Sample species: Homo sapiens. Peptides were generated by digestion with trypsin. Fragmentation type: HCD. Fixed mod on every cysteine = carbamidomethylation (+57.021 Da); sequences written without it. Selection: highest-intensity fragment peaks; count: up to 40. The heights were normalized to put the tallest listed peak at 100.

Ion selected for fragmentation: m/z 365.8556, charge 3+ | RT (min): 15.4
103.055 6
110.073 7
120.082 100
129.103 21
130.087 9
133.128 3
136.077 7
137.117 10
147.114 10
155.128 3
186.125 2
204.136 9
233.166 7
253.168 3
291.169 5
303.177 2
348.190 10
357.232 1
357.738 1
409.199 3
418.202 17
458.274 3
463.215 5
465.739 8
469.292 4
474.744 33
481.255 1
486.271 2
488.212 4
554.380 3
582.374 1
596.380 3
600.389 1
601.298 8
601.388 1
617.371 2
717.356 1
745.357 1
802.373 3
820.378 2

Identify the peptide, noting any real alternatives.
FLRSEDGSGK [99%]

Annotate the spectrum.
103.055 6 n/a
110.073 7 n/a
120.082 100 Imm-F
129.103 21 y(1)-18
130.087 9 y(1)-17
133.128 3 n/a
136.077 7 n/a
137.117 10 n/a
147.114 10 y(1)
155.128 3 n/a
186.125 2 y(2)-18
204.136 9 y(2)
233.166 7 a(2)
253.168 3 n/a
291.169 5 y(3)
303.177 2 n/a
348.190 10 y(4)
357.232 1 n/a
357.738 1 n/a
409.199 3 y(8)-18^2
418.202 17 y(8)^2
458.274 3 n/a
463.215 5 y(5)
465.739 8 y(9)-18^2
469.292 4 n/a
474.744 33 y(9)^2
481.255 1 n/a
486.271 2 int(LRSE)
488.212 4 int(RSED)
554.380 3 n/a
582.374 1 n/a
596.380 3 n/a
600.389 1 n/a
601.298 8 n/a
601.388 1 n/a
617.371 2 n/a
717.356 1 n/a
745.357 1 n/a
802.373 3 n/a
820.378 2 n/a